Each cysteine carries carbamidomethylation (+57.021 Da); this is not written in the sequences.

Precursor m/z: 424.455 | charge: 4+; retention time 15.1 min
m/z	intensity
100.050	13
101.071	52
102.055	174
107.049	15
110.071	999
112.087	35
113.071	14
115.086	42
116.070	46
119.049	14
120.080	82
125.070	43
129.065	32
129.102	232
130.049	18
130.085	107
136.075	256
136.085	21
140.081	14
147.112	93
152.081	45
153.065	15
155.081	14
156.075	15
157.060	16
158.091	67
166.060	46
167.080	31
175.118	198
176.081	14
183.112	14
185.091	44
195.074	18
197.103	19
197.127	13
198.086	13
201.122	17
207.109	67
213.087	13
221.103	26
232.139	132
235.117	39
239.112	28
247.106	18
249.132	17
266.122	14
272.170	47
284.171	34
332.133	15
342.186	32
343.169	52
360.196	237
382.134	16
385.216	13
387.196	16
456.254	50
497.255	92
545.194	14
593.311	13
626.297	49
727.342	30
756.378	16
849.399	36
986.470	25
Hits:
1. DPHGRLEYTEHQGR	confident
Mods: none
Chemical formula: C71H107N25O24
Calculated monoisotopic mass: 1693.7921 Da
From protein: Basic helix-loop-helix ARNT-like protein 1 (BMAL1, O00327)
Position in protein: 56-69
Measured neutral mass: 1693.791 Da
Peptide ends: one end was not made by the enzyme
Residues whose order the peaks leave open: D1-P2, H3-Y8
Explained peaks:
Q immonium 101.071
E immonium 102.055
H immonium 110.071
R-NH3 immonium 112.087
Y immonium 136.075
y1-NH3 158.091
y1 175.118
a2 185.091
b2-H2O 195.074
b2 213.087
y2 232.139
internal-PH 235.117
y4 2+ 249.132
internal-HQ 266.122
b3-H2O 332.133
y3-H2O 342.186
y3-NH3 343.169
y3 360.196
internal-GRLE 456.254
y4 497.255
y5 626.297
y6 727.342

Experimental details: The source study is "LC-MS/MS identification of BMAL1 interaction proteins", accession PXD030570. Sample source (organism): Homo sapiens. The enzyme used for digestion was trypsin. Instrument and fragmentation method: Q Exactive, HCD.